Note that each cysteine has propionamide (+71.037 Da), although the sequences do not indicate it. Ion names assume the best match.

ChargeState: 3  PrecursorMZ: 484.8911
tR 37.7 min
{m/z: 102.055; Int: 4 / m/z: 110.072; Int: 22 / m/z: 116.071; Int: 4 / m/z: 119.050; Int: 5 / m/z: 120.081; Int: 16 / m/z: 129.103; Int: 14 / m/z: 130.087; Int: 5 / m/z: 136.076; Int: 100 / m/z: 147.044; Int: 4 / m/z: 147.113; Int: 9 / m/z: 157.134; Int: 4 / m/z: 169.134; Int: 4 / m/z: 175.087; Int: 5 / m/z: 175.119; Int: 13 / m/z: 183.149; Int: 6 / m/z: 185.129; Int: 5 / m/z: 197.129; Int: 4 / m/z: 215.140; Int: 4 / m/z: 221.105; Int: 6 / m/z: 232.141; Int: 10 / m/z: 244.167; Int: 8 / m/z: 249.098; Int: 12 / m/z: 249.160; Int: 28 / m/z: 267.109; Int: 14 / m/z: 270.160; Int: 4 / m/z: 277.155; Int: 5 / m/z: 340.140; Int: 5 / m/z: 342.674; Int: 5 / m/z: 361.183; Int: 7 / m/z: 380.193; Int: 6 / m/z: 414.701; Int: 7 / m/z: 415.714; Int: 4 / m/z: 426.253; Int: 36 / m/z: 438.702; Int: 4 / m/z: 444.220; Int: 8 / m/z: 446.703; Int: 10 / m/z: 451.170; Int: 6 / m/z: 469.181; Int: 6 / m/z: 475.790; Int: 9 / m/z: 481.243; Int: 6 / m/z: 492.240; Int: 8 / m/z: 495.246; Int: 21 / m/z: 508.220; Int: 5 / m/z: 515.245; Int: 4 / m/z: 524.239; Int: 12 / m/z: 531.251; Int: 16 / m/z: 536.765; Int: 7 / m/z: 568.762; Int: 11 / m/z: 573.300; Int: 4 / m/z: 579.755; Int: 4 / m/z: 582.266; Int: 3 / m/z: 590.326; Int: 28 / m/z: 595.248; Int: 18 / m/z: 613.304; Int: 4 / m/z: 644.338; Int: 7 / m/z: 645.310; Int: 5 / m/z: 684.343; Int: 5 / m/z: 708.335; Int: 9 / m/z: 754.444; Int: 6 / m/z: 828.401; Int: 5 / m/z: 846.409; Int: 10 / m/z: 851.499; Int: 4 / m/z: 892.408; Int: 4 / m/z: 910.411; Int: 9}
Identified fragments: y(1) +R 175.119, y(2) +G 232.141, y(3) +E 361.183, y(4) +M(ox) 508.220, y(5) +S 595.248, y(6) +L 708.335, y(7) +W(ox) 910.411, y(8)^2 +H 524.239, b(2) +YL 277.155, y(4)-CH4SO 444.220, y(5)-CH4SO 531.251, y(6)-CH4SO 644.338, y(7)-CH4SO 846.409, y(7)-H2O 892.408, y(7)-H2O^2 446.703, y(8)-CH4SO^2 492.240, y(9)-H2O^2 579.755, a(2) 249.160, EH-H2O internal 249.098, EH internal 267.109, HW(ox) internal 340.140, LEH internal 380.193, EHW(ox)-H2O internal 451.170, EHW(ox) internal 469.181, LEHW(ox) internal 582.266, immonium E 102.055, immonium H 110.072, immonium Y 136.076
Putative peptide: YLEHW(ox)LSM(ox)EGR (highly likely)
Modifications: oxidation on W5 and oxidation on M8; Theoretical neutral mass: 1451.6504 Da; Organism: Bos taurus; Precursor neutral mass: 1451.651 Da; Stretches of unproven order: Y1-L2

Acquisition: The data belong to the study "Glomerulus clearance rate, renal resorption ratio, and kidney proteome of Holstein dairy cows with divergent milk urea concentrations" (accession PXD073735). The sample was sourced from Bos taurus. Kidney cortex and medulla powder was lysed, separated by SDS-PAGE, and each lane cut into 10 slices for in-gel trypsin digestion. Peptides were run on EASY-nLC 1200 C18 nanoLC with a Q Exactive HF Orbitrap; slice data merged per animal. Experimental condition: strain: German Holstein; material: kidney cortex and medulla; medium: total mixed ration, 15% crude protein. Digestion was done with trypsin. Data acquired on Q Exactive HF.